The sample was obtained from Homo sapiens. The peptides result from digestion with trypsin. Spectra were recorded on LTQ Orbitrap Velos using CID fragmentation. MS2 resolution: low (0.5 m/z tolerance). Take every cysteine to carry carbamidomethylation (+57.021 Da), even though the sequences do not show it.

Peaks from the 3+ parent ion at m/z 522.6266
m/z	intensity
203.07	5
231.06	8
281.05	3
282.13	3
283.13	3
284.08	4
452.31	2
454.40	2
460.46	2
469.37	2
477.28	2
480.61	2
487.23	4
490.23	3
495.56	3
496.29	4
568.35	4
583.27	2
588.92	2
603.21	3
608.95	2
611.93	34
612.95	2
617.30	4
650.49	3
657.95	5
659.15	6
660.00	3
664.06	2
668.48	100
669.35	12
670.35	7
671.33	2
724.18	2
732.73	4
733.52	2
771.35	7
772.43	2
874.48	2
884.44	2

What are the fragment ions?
{"203.07": "a2", "231.06": "b2", "454.40": "y4", "568.35": "y10^2", "583.27": "y5", "611.93": "y11^2", "668.48": "y12^2", "771.35": "y7", "772.43": "y7 M+1", "884.44": "y8"}

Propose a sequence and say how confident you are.
TEISDK(+8.01)ITSELVSK(+8.01)
Confidence: confident
Alternative assignments: none found

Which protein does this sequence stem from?
Cytoskeleton-associated protein 5 (CKAP5, Q14008), residues 855 to 868.

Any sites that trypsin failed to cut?
Zero.